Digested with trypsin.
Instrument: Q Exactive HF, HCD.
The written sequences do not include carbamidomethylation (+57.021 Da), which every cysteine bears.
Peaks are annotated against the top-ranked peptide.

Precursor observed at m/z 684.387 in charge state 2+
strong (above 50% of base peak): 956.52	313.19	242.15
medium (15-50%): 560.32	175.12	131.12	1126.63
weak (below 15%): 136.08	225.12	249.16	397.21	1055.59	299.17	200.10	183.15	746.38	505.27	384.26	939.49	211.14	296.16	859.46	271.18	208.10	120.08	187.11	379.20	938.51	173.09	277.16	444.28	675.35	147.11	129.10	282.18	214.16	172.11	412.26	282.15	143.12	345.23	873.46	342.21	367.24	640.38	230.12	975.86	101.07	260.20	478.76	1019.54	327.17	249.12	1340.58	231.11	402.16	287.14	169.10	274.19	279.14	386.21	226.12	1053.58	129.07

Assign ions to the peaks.
175.12 (y1 +R) | 274.19 (y2 +V) | 345.23 (y3 +A) | 560.32 (y5 +SQ) | 675.35 (y6 +D) | 746.38 (y7 +A) | 859.46 (y8 +L) | 956.52 (y9 +P) | 478.76 (y9(2+)) | 1055.59 (y10 +V) | 1126.63 (y11 +A) | 242.15 (b2 +IQ) | 313.19 (b3 +A) | 412.26 (b4 +V) | 938.51 (y9-H2O) | 939.49 (y9-NH3) | 225.12 (b2-NH3) | 296.16 (b3-NH3) | 214.16 (a2) | 384.26 (a4) | 172.11 (int QA-CO) | 183.15 (int PL-CO) | 200.10 (int QA) | 211.14 (int PL) | 282.18 (int PLA) | 287.14 (int SQA) | 299.17 (int QAV) | 386.21 (int SQAV) | 397.21 (int PLAD) | 402.16 (int ADSQ) | 101.07 (immonium Q)

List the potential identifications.
IQAVPLADSQAVR - confident, 99%

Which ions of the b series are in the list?
b2, b3 and b4.

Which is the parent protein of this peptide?
Plectin (PYGM, A0ABI7VTX6), residues 1619 to 1631.